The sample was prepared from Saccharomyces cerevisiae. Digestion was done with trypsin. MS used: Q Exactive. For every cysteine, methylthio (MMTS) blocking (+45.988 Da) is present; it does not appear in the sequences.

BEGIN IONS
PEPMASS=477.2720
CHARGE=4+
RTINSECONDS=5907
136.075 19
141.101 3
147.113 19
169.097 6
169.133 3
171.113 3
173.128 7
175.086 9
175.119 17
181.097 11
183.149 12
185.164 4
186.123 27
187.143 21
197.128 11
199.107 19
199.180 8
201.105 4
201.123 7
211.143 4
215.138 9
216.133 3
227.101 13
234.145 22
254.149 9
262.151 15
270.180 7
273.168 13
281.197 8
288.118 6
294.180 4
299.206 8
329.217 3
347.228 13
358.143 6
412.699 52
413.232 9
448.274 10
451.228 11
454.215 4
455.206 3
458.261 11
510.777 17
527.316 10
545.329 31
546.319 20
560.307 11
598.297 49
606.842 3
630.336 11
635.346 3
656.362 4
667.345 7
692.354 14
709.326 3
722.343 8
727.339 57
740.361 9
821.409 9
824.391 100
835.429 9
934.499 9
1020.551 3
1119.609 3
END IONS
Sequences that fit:
#1 GKIVDEIHAGVLEPTISK (prob. 0.99)
Chemical formula: C85H144N22O27; Mass error: +0.9 ppm; Bonds covered: 9 of 17; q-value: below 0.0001; Protein match: T-complex protein 1 subunit alpha (TCP1, P12612); Location: 507-524; Organism: Saccharomyces cerevisiae; Precursor neutral mass: 1905.059 Da
Fragment ions: 545.329 is y5, 186.123 is b2, 234.145 is y2, 147.113 is y1, 510.777 is b10 2+, 273.168 is y5 2+, 347.228 is y3, 451.228 is int EIHA, 560.307 is b11 2+, 448.274 is y4, 527.316 is y5-H2O, 299.206 is b3, 281.197 is b3-H2O, 270.180 is int GVL, 169.097 is b2-NH3, 656.362 is y6-H2O, 329.217 is y3-H2O, 1119.609 is b11, 216.133 is y2-H2O, 141.101 is b3-H2O 2+, 1020.551 is b10